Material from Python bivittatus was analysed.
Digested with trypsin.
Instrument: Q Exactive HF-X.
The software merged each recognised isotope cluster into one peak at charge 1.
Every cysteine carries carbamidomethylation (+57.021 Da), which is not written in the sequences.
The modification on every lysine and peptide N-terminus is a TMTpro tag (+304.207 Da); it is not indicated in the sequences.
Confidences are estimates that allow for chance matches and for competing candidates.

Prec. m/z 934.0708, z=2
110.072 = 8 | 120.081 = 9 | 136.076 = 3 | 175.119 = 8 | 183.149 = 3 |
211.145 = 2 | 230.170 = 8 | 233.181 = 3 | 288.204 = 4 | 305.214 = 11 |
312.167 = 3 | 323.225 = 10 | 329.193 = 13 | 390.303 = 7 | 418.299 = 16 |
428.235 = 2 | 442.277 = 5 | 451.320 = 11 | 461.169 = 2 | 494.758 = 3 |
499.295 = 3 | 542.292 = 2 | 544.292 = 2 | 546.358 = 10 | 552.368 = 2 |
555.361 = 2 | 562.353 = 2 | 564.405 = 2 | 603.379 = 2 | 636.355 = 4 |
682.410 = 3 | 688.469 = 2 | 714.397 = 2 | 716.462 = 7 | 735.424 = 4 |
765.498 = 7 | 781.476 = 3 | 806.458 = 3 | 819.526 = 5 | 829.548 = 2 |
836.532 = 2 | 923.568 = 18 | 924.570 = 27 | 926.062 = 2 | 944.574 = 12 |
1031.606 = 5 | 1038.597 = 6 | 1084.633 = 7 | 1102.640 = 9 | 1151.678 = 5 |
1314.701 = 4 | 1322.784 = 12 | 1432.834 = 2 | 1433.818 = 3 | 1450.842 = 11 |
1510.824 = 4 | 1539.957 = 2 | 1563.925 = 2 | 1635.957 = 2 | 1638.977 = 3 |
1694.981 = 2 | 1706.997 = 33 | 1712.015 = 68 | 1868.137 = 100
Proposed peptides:
* LQGLLN[Deamidated]SAPLLLPGR	0.65
* LQGILN[Deamidated]SAPLLLPGR	0.35
Ions assigned, taking the likeliest candidate: 175.119 is y1, 305.214 is tag ion, 312.167 is y3-NH3, 329.193 is y3, 390.303 is a1, 418.299 is b1, 442.277 is y4, 546.358 is b2, 555.361 is y5, 603.379 is b3, 688.469 is a4, 716.462 is b4, 765.498 is y7, 829.548 is b5, 836.532 is y8, 923.568 is y9, 944.574 is b6, 1031.606 is b7, 1038.597 is y10, 1084.633 is b8-H2O, 1102.640 is b8, 1151.678 is y11